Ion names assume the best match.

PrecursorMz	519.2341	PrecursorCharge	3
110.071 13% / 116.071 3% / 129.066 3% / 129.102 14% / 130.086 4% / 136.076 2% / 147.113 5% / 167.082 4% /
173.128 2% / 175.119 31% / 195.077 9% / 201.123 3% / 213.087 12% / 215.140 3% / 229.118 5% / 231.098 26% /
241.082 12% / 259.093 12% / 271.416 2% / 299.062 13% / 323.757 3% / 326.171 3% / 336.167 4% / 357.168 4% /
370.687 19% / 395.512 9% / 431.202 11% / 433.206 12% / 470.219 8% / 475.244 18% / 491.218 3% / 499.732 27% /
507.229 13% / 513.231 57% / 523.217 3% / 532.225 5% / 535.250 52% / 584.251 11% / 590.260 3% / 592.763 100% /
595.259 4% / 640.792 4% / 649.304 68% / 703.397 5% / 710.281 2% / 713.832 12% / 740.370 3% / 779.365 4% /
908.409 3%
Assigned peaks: 110.071 (H immonium); 136.076 (Y immonium); 175.119 (y1); 201.123 (internal ID-CO); 229.118 (internal ID); 231.098 (a2); 241.082 (b2-H2O); 259.093 (b2); 395.512 (y9+++); 431.202 (y6++); 433.206 (y10+++); 475.244 (y3); 491.218 (y7-NH3++); 499.732 (y7++); 513.231 (parent-H2O+++); 532.225 (b9-H2O++); 535.250 (y8++); 584.251 (y9-NH3++); 592.763 (y9++); 640.792 (y10-NH3++); 649.304 (y10++); 713.832 (y11++)
Peptide call: EEIDAHRDDYHR (prob. 99%)
PTMs: none
Mass error: -0.4 ppm
Matched intensity: 76%
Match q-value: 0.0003
Source protein: Spectrin beta chain, erythrocytic (Sptb, P15508)
Residues: 1100-1111

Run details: Sampled organism(s): Mus musculus. Experimental condition: material: brain. Enzyme: trypsin. These spectra were measured on Q Exactive.